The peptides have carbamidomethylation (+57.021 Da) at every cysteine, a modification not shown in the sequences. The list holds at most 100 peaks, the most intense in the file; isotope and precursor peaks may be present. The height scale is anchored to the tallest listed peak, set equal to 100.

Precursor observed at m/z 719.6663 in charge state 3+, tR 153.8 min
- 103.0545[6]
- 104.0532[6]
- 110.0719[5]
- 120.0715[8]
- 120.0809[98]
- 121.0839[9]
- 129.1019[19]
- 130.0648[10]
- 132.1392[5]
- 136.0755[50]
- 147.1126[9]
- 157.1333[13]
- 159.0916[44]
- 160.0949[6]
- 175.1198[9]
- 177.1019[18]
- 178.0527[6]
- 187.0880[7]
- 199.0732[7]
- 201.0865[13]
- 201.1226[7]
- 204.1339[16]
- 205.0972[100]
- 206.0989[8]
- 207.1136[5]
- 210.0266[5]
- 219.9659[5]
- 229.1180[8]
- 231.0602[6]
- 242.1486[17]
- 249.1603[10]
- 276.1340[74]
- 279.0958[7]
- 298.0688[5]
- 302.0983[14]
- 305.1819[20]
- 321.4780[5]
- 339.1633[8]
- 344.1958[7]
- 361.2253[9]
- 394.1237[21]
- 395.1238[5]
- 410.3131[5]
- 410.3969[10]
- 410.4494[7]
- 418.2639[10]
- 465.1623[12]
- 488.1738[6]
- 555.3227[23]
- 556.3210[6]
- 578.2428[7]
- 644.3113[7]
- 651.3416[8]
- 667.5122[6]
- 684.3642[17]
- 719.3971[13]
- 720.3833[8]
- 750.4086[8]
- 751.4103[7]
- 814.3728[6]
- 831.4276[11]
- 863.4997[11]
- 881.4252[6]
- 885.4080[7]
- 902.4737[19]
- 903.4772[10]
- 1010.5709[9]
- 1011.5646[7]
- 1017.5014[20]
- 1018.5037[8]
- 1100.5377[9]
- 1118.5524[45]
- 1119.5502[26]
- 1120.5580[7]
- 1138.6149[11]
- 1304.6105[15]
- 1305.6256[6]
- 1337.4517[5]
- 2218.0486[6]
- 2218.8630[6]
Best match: FGALYDDAWTDAFEHLTGK, 0.99
Calculated monoisotopic mass: 2155.9851 Da
Intensity explained: 72%
Bonds covered: 13 of 18
Protein match: Mitochondria-eating protein C-terminal domain-containing protein (DPMN_116827, A0A9D4QUB2)
Neutral mass: 2155.977 Da
Annotated peaks:
| m/z | ion |
|---|---|
| 110.0719 | H immonium |
| 120.0809 | F immonium |
| 121.0839 | F immonium isotope |
| 129.1019 | y1-H2O+ |
| 136.0755 | Y immonium |
| 147.1126 | y1+ |
| 159.0916 | W immonium |
| 160.0949 | W immonium isotope |
| 177.1019 | a2+ |
| 187.0880 | b2-H2O+ |
| 201.1226 | y4-NH3++ |
| 204.1339 | y2+ |
| 205.0972 | b2+ |
| 206.0989 | b2+ isotope |
| 231.0602 | int DD |
| 242.1486 | int GAL |
| 276.1340 | b3+ |
| 279.0958 | int YD |
| 302.0983 | int DDA |
| 305.1819 | y3+ |
| 394.1237 | int YDD |
| 395.1238 | int YDD isotope |
| 418.2639 | y4+ |
| 465.1623 | int YDDA |
| 488.1738 | int DDAW |
| 555.3227 | y5+ |
| 556.3210 | y5+ isotope |
| 644.3113 | y11-NH3++ |
| 684.3642 | y6+ |
| 831.4276 | y7+ |
| 902.4737 | y8+ |
| 903.4772 | y8+ isotope |
| 1017.5014 | y9+ |
| 1018.5037 | y9+ isotope |
| 1100.5377 | y10-H2O+ |
| 1118.5524 | y10+ |
| 1119.5502 | y10+ isotope |
| 1120.5580 | y10+ 2nd isotope |
| 1304.6105 | y11+ |

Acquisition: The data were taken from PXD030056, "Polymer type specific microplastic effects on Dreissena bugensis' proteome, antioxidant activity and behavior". Derived from Dreissena rostriformis bugensis. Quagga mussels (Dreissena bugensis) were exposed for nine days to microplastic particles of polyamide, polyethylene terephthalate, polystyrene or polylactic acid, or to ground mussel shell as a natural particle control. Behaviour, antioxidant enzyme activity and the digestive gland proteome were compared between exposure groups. Conditions of this sample: material: digestive gland. Proteolysis was carried out with trypsin. Mass spectrometer used: Q Exactive HF-X.